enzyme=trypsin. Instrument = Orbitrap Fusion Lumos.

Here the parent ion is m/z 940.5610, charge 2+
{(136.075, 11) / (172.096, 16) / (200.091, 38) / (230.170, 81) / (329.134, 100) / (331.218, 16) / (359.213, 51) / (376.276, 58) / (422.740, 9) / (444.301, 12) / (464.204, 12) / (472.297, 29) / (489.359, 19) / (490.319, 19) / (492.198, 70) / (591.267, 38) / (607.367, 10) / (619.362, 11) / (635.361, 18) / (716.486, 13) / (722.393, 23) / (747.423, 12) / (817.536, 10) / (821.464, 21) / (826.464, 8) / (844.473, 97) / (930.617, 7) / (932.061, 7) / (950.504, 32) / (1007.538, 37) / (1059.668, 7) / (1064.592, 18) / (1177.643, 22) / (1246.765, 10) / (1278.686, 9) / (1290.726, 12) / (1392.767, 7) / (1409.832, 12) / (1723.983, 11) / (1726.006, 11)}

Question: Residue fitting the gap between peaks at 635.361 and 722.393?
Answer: A residue mass of 87.032, that of serine (S), matches the observed gap of 87.032.

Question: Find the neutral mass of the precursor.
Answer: 1879.107 Da, obtained as 2 × (m/z − 1.00728).

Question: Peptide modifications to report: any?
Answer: Modified: yes (a TMT 6/10/11-plex tag on the N-terminus and a TMT 6/10/11-plex tag on K12).

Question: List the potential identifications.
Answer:
#1 [TMT6plex]-ELYSVELTNLLK[TMT6plex]	99%

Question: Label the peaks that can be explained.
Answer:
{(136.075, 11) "Imm-Y" / (172.096, 16) "?" / (200.091, 38) "?" / (230.170, 81) "whole tag" / (329.134, 100) "?" / (331.218, 16) "a1+" / (359.213, 51) "b1+" / (376.276, 58) "y1+" / (422.740, 9) "?" / (444.301, 12) "a2+" / (464.204, 12) "?" / (472.297, 29) "b2+" / (489.359, 19) "y2+" / (490.319, 19) "?" / (492.198, 70) "?" / (591.267, 38) "?" / (607.367, 10) "a3+" / (619.362, 11) "?" / (635.361, 18) "b3+" / (716.486, 13) "y4+" / (722.393, 23) "b4+" / (747.423, 12) "?" / (817.536, 10) "y5+" / (821.464, 21) "b5+" / (826.464, 8) "?" / (844.473, 97) "?" / (930.617, 7) "y6+" / (932.061, 7) "?" / (950.504, 32) "b6+" / (1007.538, 37) "?" / (1059.668, 7) "y7+" / (1064.592, 18) "?" / (1177.643, 22) "?" / (1246.765, 10) "?" / (1278.686, 9) "b9+" / (1290.726, 12) "?" / (1392.767, 7) "?" / (1409.832, 12) "?" / (1723.983, 11) "?" / (1726.006, 11) "?"}

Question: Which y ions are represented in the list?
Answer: y1, y2, y4, y5, y6 and y7.

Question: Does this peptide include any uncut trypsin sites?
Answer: None.

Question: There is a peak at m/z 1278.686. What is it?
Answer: The signal at m/z 1278.686 corresponds to b9+, namely the first 9 residues (ELYSVELTN), charge 1+.